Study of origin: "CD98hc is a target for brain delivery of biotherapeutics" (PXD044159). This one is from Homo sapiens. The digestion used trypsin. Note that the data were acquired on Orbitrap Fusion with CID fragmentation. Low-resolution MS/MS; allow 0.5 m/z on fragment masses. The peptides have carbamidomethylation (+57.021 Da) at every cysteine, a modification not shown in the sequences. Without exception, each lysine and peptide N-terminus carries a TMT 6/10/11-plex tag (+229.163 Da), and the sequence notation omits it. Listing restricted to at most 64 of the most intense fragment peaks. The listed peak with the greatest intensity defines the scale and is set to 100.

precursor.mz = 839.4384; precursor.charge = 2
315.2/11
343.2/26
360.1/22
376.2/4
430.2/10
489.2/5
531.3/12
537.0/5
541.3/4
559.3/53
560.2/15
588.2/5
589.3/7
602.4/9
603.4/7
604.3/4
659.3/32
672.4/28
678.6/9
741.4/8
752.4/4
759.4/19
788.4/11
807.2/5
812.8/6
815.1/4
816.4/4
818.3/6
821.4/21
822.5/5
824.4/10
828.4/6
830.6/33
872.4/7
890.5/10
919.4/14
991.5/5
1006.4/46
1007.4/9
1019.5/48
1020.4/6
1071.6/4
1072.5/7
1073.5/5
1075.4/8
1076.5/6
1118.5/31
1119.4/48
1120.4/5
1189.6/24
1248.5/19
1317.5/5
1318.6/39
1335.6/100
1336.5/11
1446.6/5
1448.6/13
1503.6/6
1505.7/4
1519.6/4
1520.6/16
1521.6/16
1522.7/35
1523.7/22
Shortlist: {"ISEISMEVAEQGR": "99%"}
Mods: only the fixed ones
Monoisotopic mass: 1676.8606 Da
Precursor mass error: +1.0 ppm
Matched intensity: 73%
Bonds covered: 12 of 12
Precursor neutral mass: 1676.862 Da
Residues whose order the peaks leave open: none
Peaks accounted for: a1 = 315.2 | b1 = 343.2 | y3 = 360.1 | b2 = 430.2 | y4 = 489.2 | a3 = 531.3 | b3-H2O = 541.3 | b3 = 559.3 | y5 = 560.2 | y6 = 659.3 | b4 = 672.4 | b5-H2O = 741.4 | b5 = 759.4 | y7 = 788.4 | parent-H2O 2+ = 830.6 | b6-H2O = 872.4 | b6 = 890.5 | y8 = 919.4 | a7 = 991.5 | y9 = 1006.4 | y9 M+1 = 1007.4 | b7 = 1019.5 | b7 M+1 = 1020.4 | b8 = 1118.5 | y10 = 1119.4 | y10 M+1 = 1120.4 | b9 = 1189.6 | y11 = 1248.5 | y12-H2O = 1317.5 | b10 = 1318.6 | y12 = 1335.6 | y12 M+1 = 1336.5 | b11 = 1446.6 | b12 = 1503.6